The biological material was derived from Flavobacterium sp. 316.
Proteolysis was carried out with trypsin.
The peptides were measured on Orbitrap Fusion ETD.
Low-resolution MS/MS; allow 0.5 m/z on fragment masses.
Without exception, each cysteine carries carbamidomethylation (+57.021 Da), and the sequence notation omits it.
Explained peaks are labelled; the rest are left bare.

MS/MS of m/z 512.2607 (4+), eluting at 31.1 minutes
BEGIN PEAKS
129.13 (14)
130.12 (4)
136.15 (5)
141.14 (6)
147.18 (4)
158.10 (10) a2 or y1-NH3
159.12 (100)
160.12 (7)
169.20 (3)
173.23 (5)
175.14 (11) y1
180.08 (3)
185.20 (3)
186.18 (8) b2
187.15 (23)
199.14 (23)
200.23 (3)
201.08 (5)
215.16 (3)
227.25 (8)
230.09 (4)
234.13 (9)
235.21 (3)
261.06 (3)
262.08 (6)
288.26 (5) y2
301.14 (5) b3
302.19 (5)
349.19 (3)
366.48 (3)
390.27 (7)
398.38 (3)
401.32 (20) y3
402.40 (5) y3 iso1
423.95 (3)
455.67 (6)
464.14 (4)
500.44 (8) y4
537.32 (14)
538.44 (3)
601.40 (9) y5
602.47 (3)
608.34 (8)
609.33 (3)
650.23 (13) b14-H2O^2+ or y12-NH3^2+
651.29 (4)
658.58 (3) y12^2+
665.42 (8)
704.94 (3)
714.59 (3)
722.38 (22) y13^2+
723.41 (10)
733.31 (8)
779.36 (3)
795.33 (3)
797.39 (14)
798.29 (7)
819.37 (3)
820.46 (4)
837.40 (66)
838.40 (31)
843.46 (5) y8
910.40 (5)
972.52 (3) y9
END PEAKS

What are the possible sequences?
1. NADGSGTQTNKEGGQTVIIR, very high, 99%

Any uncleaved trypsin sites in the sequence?
It contains 1, located after K11.

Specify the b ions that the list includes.
b2 and b3.

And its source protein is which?
Lipoprotein (NU08_3932, A0A444VUB9, Flavobacterium anhuiense), residues 469 to 488; number of other genes with the same peptide: 2.

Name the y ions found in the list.
y1, y2, y3, y4, y5, y8, y9, y12 and y13.